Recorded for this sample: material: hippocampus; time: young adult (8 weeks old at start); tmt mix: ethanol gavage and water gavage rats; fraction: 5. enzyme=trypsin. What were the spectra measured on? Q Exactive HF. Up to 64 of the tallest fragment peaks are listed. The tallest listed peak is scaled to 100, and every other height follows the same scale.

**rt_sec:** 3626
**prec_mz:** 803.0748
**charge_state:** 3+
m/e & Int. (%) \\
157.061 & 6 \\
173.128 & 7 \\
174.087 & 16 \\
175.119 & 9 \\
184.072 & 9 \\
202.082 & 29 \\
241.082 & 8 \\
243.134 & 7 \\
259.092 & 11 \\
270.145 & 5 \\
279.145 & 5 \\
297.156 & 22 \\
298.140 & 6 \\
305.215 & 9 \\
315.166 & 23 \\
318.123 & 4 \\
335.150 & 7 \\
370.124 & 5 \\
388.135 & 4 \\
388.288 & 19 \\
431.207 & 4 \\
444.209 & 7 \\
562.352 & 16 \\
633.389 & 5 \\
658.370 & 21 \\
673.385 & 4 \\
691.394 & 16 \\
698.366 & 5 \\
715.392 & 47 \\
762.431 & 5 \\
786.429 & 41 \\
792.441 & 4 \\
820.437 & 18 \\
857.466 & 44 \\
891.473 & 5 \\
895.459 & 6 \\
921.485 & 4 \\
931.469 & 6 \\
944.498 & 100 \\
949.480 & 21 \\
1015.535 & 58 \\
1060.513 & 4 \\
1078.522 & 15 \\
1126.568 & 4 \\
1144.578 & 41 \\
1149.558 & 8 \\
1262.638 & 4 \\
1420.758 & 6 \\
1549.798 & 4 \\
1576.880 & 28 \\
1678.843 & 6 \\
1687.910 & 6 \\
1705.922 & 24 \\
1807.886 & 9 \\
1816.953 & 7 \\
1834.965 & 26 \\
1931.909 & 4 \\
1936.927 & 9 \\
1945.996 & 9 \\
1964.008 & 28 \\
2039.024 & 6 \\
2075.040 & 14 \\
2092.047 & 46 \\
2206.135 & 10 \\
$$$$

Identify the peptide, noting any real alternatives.
NSIEEEEK(tmtpro)EASAAGPIIC(cam)R
Confidence in the match: 0.99
Not ruled out: none close

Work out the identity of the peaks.
174.087 a2, 175.119 y1, 184.072 b2-18, 202.082 b2, 241.082 internal EE-18, 243.134 internal IE, 259.092 internal EE, 297.156 b3-18, 298.140 b3-17, 305.215 whole tag, 315.166 b3, 318.123 y2-17, 335.150 y2, 370.124 internal EEE-18, 388.135 internal EEE, 431.207 y3-17, 444.209 b4, 562.352 internal EK(tmtpro), 633.389 internal K(tmtpro)EA, 658.370 y5, 673.385 internal EEK(tmtpro)-18, 691.394 internal EEK(tmtpro), 698.366 y6-17, 715.392 y6, 762.431 internal EK(tmtpro)EA, 786.429 y7, 820.437 internal EEEK(tmtpro), 857.466 y8, 944.498 y9, 1015.535 y10, 1126.568 y11-18, 1144.578 y11, 1576.880 y12, 1687.910 y13-18, 1705.922 y13, 1816.953 y14-18, 1834.965 y14, 1945.996 y15-18, 1964.008 y15, 2075.040 y16-18, 2206.135 y17

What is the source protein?
Proton myo-inositol cotransporter (Slc2a13, Q921A2), residues 286 to 304.